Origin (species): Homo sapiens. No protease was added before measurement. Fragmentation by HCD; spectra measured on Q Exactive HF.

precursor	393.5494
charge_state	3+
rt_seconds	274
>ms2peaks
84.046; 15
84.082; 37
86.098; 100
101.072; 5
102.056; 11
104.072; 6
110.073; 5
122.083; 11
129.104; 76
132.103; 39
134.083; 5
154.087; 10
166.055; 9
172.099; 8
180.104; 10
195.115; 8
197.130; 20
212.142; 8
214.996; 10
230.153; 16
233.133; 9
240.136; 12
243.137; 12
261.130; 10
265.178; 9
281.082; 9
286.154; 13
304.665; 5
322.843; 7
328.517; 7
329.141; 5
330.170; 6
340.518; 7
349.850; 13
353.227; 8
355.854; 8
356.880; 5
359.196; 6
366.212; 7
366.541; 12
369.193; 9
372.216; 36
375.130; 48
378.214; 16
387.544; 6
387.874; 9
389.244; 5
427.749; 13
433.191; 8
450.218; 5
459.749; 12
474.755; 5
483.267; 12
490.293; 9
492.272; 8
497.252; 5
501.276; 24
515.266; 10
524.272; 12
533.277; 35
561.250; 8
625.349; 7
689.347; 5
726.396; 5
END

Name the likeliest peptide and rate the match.
REM(ox)QKTKEL
Estimated probability: 99%

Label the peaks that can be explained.
132.103 -> y1 | 389.244 -> y3 | 490.293 -> y4 | 286.154 -> b2 | 433.191 -> b3 | 561.250 -> b4 | 689.347 -> b5 | 459.749 -> b7 2+ | 524.272 -> b8 2+ | 243.137 -> y2-H2O | 372.216 -> y3-NH3 | 369.193 -> b3-CH4SO | 497.252 -> b4-CH4SO | 625.349 -> b5-CH4SO | 726.396 -> b6-CH4SO | 515.266 -> b8-H2O 2+ | 387.544 -> p-H2O 3+ | 387.874 -> p-NH3 3+ | 359.196 -> int(TKE) | 84.046 -> Imm-E-H2O | 84.082 -> Imm-K-NH3 | 86.098 -> Imm-L/I | 101.072 -> Imm-Q | 102.056 -> Imm-E

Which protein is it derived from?
Centromere protein R (ITGB3BP, Q13352), residues 134 to 142.

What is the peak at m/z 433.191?
At m/z 433.191 the ion is b3, which denotes the first 3 residues (REM), charge 1+.